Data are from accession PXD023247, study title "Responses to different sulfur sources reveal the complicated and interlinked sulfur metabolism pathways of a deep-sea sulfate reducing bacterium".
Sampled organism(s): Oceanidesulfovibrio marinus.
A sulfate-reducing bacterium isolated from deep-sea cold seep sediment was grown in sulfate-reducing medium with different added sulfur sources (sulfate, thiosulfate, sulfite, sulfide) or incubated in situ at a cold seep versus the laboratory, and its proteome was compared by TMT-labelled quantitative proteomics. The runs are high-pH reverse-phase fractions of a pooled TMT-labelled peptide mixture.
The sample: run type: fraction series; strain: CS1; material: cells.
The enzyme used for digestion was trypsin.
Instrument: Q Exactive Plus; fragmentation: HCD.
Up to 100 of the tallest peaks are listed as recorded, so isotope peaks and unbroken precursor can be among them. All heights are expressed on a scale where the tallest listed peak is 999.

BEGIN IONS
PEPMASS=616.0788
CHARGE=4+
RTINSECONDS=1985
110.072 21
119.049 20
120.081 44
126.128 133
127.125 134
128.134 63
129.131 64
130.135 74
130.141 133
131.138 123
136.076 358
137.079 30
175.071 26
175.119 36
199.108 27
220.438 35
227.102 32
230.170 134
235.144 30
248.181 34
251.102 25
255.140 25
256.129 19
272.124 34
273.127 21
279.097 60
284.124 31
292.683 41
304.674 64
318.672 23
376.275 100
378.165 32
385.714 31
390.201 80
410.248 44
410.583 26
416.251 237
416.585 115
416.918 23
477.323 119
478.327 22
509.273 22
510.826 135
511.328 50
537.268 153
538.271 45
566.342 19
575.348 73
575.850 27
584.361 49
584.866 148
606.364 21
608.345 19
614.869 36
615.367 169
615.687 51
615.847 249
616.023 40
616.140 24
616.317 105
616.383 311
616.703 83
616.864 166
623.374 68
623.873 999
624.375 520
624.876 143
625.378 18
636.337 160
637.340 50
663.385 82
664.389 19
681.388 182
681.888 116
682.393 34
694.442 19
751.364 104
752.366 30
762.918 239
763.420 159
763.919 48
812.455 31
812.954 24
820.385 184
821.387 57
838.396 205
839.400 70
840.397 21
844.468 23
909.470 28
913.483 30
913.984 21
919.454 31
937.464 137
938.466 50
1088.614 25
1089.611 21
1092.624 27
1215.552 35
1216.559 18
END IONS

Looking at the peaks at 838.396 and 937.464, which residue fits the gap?
The residue matching the gap of 99.068 is valine (V), residue mass 99.068.

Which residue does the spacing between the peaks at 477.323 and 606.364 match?
Peak-to-peak difference 129.041; matches glutamate (E), residue mass 129.043.

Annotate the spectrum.
y1: 376.275
y2: 477.323
y3: 606.364
y4: 663.385
y5++: 510.826
y6++: 575.348
y7++: 623.873
y7+++: 416.251
y8++: 681.388
y9++: 762.918
y10++: 812.455
y12++: 913.483
b1: 390.201
b2: 537.268
b3: 636.337
b4: 751.364
b5: 838.396
b6: 937.464
b8: 1215.552
y6-H2O++: 566.342
b5-H2O: 820.385
b6-H2O: 919.454
a2: 509.273
a3: 608.345
a6: 909.470
int. PE-CO: 199.108
int. PE: 227.102
int. YD-CO: 251.102
int. YD: 279.097
int. VYD: 378.165
int. PEK(tmt): 584.361
F immonium: 120.081
Y immonium: 136.076
tag ion: 230.170
reporter: 126.128
reporter: 127.125
reporter: 128.134
reporter: 129.131
reporter: 130.135
reporter: 130.141
reporter: 131.138
Y immonium isotope: 137.079
y7+++ isotope: 416.585
y7+++ 2nd isotope: 416.918
y2 isotope: 478.327
y5++ isotope: 511.328
b2 isotope: 538.271
y6++ isotope: 575.850
y7++ isotope: 624.375
y7++ 2nd isotope: 624.876
y7++ 3rd isotope: 625.378
b3 isotope: 637.340
y4 isotope: 664.389
y8++ isotope: 681.888
y8++ 2nd isotope: 682.393
b4 isotope: 752.366
y9++ isotope: 763.420
y9++ 2nd isotope: 763.919
y10++ isotope: 812.954
b5-H2O isotope: 821.387
b5 isotope: 839.400
b5 2nd isotope: 840.397
y12++ isotope: 913.984
b6 isotope: 938.466
b8 isotope: 1216.559

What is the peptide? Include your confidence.
(tmt)-C(cam)FVN(deam)SVYDPEK(tmt)GETK(tmt)
ID confidence: secure

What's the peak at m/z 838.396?
m/z: 838.396 | Ion: b5 | Description: the first 5 residues (CFVNS), charge 1+

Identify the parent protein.
Adenylyl-sulfate reductase subunit alpha (DQK91_00230, A0A6P1ZPA3), residues 638 to 652.

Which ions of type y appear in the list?
y1, y2, y3, y4, y5, y6, y7, y8, y9, y10 and y12.